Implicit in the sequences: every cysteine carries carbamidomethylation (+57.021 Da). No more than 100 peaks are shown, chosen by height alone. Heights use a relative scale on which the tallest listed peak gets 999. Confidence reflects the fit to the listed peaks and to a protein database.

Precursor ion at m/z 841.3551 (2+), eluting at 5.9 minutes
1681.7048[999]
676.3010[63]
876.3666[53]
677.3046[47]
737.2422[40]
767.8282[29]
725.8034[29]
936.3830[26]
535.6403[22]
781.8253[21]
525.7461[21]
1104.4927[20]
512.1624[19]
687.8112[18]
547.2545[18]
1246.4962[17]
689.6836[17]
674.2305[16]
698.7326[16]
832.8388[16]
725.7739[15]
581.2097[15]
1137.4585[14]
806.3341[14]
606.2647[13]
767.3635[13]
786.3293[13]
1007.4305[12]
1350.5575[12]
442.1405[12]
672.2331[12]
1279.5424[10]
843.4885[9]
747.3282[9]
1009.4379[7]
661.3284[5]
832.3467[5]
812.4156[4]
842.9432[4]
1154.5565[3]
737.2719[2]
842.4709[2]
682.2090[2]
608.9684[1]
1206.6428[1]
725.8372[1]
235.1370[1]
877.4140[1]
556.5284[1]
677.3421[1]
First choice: FPSSQEAEEASSCPR (confidence 0.90)
Theoretical neutral mass: 1680.7050 Da | Bond coverage: 7 of 14 | From protein: Tesmin (Tesmin, Q9WTJ6) | Species: Mus musculus | Observed mass: 1680.696 Da
Marked peaks:
  547.2545 b5
  606.2647 y5
  676.3010 b6
  677.3046 b6 iso1
  747.3282 b7
  767.8282 y14++
  806.3341 y7
  832.3467 p-H2O++
  832.8388 p-NH3++
  876.3666 b8
  1246.4962 y11-NH3
  1350.5575 y12
  1681.7048 p

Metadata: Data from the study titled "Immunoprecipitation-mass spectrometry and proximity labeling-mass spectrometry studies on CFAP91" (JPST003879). Sample source (organism): Mus musculus. Sample details: method: nanoLC-MS/MS, timsTOF Pro. The enzyme used for digestion was trypsin.